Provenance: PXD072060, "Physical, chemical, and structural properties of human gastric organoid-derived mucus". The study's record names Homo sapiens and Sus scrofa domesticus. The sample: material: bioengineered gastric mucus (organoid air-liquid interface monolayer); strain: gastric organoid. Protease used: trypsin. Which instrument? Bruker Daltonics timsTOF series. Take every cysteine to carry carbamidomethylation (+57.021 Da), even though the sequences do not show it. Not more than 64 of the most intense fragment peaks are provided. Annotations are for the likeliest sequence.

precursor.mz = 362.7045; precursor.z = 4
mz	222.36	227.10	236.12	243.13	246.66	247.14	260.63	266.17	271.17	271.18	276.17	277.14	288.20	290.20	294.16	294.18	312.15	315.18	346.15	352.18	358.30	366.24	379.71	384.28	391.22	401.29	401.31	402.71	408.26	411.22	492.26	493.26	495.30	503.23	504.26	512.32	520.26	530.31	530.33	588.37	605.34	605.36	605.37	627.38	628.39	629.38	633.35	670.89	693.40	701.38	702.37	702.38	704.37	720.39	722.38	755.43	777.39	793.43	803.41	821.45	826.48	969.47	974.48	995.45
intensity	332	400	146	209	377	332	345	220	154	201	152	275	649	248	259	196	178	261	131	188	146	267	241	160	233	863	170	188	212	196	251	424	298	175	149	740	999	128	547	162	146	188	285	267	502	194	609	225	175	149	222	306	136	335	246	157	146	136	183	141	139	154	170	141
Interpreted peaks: 288.20 (y2 +LR) | 401.29 (y3 +L) | 530.33 (y4 +E) | 627.38 (y5 +P) | 294.16 (b2 +RH) | 391.22 (b3 +P) | 520.26 (b4 +E) | 260.63 (b4++) | 633.35 (b5 +L) | 720.39 (b6 +S) | 411.22 (b7++ +T) | 271.18 (y2-NH3) | 512.32 (y4-H2O) | 277.14 (b2-NH3) | 503.23 (b4-NH3) | 702.37 (b6-H2O) | 352.18 (b6-NH3++) | 803.41 (b7-H2O) | 402.71 (b7-NH3++) | 266.17 (a2) | 605.36 (a5) | 227.10 (internal PE)
Proposed sequence: RHPELSTPELLR - firm
Modifications: none
Monoisotopic mass: 1446.7943 Da
Bonds covered: 9 of 11
Observed mass: 1446.789 Da
Stretches of unproven order: R1-H2, L11-R12